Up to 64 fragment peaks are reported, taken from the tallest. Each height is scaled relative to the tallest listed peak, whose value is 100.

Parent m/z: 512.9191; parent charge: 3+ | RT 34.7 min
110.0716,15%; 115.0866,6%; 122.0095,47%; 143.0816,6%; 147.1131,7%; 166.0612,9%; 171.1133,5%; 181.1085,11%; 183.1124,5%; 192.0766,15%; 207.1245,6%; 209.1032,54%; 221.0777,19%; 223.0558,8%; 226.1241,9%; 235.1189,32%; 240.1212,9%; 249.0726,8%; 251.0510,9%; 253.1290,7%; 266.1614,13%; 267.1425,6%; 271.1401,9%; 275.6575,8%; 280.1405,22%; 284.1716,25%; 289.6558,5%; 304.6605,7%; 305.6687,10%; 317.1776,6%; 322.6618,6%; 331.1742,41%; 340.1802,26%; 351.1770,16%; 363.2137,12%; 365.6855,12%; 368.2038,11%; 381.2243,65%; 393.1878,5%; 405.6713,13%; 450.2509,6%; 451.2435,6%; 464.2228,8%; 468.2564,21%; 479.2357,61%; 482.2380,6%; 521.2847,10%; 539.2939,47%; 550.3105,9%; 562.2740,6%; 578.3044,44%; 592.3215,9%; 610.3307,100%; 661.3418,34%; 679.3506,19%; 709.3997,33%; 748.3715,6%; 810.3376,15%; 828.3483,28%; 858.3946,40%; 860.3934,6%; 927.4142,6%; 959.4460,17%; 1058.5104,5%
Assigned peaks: 110.0716 (imm(H)) | 115.0866 (AA-CO internal) | 143.0816 (AA internal) | 147.1131 (y1+) | 171.1133 (VA internal) | 181.1085 (a2+) | 207.1245 (PH-CO internal) | 209.1032 (b2+) | 221.0777 (C[Methylthio]V-CO internal) | 223.0558 (TC[Methylthio]-CO internal) | 235.1189 (PH internal) | 240.1212 (b5++) | 249.0726 (C[Methylthio]V internal) | 251.0510 (TC[Methylthio] internal) | 266.1614 (y2-H2O+) | 267.1425 (y2-NH3+) | 271.1401 (AAQ internal) | 280.1405 (b3+) | 284.1716 (y2+) | 289.6558 (b6++) | 305.6687 (y6++) | 331.1742 (b7-H2O++) | 340.1802 (b7++) | 351.1770 (b4+) | 363.2137 (y3-H2O+) | 381.2243 (y3+) | 393.1878 (ASPH internal) | 405.6713 (b8-H2O++) | 451.2435 (a5+) | 468.2564 (y4+) | 479.2357 (b5+) | 521.2847 (y5-H2O+) | 539.2939 (y5+) | 550.3105 (a6+) | 578.3044 (b6+) | 592.3215 (y6-H2O+) | 610.3307 (y6+) | 661.3418 (b7-H2O+) | 679.3506 (b7+) | 709.3997 (y7+) | 810.3376 (b8-H2O+) | 828.3483 (b8+) | 858.3946 (y8+) | 927.4142 (b9+) | 959.4460 (y9+) | 1058.5104 (y10+)
Candidate: AHAAQVTC[Methylthio]VAASPHK
Match confidence: 99%
Modified residues: methylthio (MMTS) blocking on C8
Molecular formula: C64H105N21O19S2
Matched intensity: 84%
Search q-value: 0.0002
Taxon: Homo sapiens
Neutral mass: 1535.735 Da
Order taken from the database: A1-H2

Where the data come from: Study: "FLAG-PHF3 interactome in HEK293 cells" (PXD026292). Sample organism: Homo sapiens. The study identifies PHF3 as a reader of the phosphorylated RNA polymerase II C-terminal domain and a regulator of transcription and mRNA stability. This dataset maps the PHF3 interactome: FLAG-tagged PHF3 was transiently expressed in HEK293T cells and immunoprecipitated with anti-FLAG beads, with empty-vector immunoprecipitations as controls, across several independent experiments. Sample details: strain: HEK293T; material: cells (anti-FLAG immunoprecipitate); time: 48 h after transfection; extract: glycine eluate, trypsin digest. The sample was digested using trypsin. The spectra come from Q Exactive, and fragmentation was by HCD.